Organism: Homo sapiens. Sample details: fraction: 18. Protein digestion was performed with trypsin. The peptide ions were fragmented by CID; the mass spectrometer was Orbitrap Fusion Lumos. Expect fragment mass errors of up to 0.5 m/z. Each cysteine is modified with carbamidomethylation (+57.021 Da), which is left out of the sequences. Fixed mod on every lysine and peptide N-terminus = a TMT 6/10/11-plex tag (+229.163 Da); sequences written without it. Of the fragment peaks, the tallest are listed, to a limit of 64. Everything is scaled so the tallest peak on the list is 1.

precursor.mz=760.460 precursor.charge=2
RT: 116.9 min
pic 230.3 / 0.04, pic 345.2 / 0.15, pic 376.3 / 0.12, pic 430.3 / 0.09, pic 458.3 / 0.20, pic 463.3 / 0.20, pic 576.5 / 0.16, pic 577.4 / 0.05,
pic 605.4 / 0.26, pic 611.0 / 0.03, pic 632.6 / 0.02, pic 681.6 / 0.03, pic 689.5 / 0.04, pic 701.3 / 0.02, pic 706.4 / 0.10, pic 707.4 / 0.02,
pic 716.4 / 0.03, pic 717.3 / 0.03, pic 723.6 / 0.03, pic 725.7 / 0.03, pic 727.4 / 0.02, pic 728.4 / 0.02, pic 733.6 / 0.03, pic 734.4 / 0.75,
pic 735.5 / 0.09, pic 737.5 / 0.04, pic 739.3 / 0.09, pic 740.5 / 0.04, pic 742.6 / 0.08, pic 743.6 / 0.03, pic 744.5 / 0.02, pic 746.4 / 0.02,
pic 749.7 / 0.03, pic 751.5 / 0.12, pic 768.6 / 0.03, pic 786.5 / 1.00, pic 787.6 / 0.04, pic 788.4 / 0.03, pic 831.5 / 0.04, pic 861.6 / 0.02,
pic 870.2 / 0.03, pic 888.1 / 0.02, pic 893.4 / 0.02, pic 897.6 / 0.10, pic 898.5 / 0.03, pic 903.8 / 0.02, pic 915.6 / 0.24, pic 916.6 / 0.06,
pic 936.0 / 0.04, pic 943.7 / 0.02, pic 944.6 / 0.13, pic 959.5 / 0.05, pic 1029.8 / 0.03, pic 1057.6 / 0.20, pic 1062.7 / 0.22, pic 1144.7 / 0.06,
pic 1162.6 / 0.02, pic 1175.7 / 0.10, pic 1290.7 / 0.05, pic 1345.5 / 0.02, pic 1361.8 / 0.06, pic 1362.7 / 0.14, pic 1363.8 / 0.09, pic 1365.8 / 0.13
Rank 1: DLFEPILSK [confident, 99%]
Modifications: only the fixed ones
Formula: C66[13C]8H120N12[15N]2O19
Explained intensity: 73%
Protein match: Inositol hexakisphosphate kinase 1 (IP6K1, Q92551)
Taxon: Homo sapiens
Order not shown by the fragments: none
Annotated peaks:
- b(1)+, 345.2
- y(1)+, 376.3
- a(2)+, 430.3
- b(2)+, 458.3
- y(2)+, 463.3
- y(3)+, 576.5
- b(3)+, 605.4
- y(4)+, 689.5
- a(4)+, 706.4
- b(4)-H2O+, 716.4
- b(4)+, 734.4
- b(4)+ iso1, 735.5
- p-H2O++, 751.5
- y(5)-H2O+, 768.6
- y(5)+, 786.5
- y(5)+ iso1, 787.6
- b(5)+, 831.5
- y(6)-H2O+, 897.6
- y(6)+, 915.6
- b(6)+, 944.6
- b(7)+, 1057.6
- y(7)+, 1062.7
- b(8)+, 1144.7
- y(8)+, 1175.7